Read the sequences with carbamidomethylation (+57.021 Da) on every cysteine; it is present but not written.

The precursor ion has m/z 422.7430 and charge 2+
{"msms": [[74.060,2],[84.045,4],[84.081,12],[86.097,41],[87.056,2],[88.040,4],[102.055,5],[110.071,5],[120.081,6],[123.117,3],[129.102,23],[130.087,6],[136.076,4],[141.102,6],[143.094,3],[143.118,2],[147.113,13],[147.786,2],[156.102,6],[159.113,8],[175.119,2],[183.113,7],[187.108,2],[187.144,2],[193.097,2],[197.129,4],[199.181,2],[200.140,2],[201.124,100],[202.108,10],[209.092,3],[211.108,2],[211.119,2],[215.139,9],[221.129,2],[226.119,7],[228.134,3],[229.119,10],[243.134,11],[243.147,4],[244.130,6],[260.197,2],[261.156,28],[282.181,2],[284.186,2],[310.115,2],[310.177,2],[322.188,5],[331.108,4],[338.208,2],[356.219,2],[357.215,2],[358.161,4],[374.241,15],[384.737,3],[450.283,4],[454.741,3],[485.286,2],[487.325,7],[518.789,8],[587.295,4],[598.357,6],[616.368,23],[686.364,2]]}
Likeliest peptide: N(deam)LEIINK
Confidence: 0.99
Other contenders: none in contention
Modified residues: deamidation on N1
Theoretical neutral mass: 843.4702 Da
Cleavages seen: 5 of 6
Measured neutral mass: 843.471 Da
Order not shown by the fragments: N1-L2
Interpreted peaks: 147.113: y(1), 261.156: y(2), 374.241: y(3), 487.325: y(4), 616.368: y(5), 229.119: b(2), 358.161: b(3), 129.102: y(1)-H2O, 130.087: y(1)-NH3, 243.147: y(2)-H2O, 244.130: y(2)-NH3, 357.215: y(3)-NH3, 598.357: y(5)-H2O, 211.108: b(2)-H2O, 88.040: a(1), 201.124: a(2), 200.140: IN-CO internal, 215.139: LE-CO internal, 228.134: IN internal, 243.134: LE internal, 338.208: LEI-H2O internal, 356.219: LEI internal, 84.045: imm E-H2O, 84.081: imm K-NH3, 86.097: imm L/I, 87.056: imm N, 102.055: imm E

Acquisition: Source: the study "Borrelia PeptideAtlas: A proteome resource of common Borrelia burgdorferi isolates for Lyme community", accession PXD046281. This sample is of Borreliella burgdorferi origin. Experimental condition: run type: fraction series; strain: B31-5A4; extract: total proteome, high pH reversed-phase fractionation; fraction: fraction 7.